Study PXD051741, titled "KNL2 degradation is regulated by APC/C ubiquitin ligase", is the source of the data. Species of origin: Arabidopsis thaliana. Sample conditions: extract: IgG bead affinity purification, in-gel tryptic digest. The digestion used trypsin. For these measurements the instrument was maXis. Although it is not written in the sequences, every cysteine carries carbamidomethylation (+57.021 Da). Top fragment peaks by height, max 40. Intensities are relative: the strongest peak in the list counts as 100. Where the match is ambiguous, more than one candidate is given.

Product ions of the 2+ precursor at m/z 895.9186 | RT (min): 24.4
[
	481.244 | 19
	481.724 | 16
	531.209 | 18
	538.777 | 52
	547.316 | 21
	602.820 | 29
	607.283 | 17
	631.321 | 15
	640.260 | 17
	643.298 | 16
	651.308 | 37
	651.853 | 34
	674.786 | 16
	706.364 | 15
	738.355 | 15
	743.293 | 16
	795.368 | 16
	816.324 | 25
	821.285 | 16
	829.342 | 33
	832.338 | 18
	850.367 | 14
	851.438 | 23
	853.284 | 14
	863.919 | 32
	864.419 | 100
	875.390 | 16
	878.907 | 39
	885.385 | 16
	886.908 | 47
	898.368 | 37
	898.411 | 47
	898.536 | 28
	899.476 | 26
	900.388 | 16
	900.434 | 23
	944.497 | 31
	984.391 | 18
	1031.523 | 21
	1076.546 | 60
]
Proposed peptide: SNDVDQTSHM(ox)LTVATR
Estimated probability: 0.90
PTMs: oxidation on M10
Chemical formula: C71H119N23O29S
Theoretical neutral mass: 1789.8265 Da
Intensity explained: 24%
Backbone bonds with an ion: 6 of 15
Fragment annotation:
m/z 531.209: b5
m/z 547.316: y5
m/z 743.293: b7-NH3
m/z 795.368: y14(2+)
m/z 829.342: b8-H2O
m/z 863.919: precursor-CH4SO(2+)
m/z 886.908: precursor-H2O(2+)
m/z 944.497: y8
m/z 984.391: b9
m/z 1031.523: y9